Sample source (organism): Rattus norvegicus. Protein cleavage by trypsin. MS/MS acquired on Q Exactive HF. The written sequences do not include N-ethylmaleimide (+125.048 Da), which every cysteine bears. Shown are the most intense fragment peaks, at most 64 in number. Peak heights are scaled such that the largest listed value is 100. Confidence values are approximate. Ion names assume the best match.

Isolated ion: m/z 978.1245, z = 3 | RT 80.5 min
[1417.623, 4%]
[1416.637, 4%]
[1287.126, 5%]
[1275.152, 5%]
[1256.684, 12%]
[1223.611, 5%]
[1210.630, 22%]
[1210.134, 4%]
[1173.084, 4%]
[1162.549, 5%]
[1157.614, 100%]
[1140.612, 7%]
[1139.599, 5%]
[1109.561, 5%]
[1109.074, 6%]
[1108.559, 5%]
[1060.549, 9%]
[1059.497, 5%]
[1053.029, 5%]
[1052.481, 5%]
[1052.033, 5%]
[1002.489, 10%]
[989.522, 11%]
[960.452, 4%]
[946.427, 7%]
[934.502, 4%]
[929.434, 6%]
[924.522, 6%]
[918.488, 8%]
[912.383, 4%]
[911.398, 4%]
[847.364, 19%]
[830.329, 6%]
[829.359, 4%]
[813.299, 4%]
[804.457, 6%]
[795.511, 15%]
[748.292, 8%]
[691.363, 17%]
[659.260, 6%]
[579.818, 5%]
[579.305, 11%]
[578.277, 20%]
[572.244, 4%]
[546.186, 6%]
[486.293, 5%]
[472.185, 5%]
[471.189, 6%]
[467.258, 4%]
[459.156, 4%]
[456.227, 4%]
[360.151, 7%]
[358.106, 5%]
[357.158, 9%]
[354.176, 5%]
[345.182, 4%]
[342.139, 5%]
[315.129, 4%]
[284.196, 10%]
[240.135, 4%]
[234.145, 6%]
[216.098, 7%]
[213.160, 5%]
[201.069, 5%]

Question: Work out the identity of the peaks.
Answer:
int. LV	213.160
int. NT	216.098
y2+	234.145
int. PAA	240.135
b4-H2O+	342.139
y3-H2O+	345.182
int. PAAN	354.176
int. CK	357.158
int. CE	358.106
b4+	360.151
int. CKV	456.227
int. TCE	459.156
int. PAANI	467.258
int. CEL	471.189
int. DCK	472.185
y5+	578.277
y11++	579.305
y6+	691.363
y7+	804.457
b7-NH3+	813.299
b7+	830.329
b8-H2O+	911.398
b8-NH3+	912.383
y8+	918.488
y9+	989.522
y17++	1002.489
y18++	1052.033
y10+	1060.549
y19++	1108.559
y11-H2O+	1139.599
y11+	1157.614
y20++	1173.084
y12+	1256.684
y21++	1287.126

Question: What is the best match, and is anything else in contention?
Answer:
1) GSNTCELVFEDCKVPAANILSQESK (confidence 0.99)

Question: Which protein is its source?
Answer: Isovaleryl-CoA dehydrogenase, mitochondrial (Ivd, P12007), residues 248 to 272.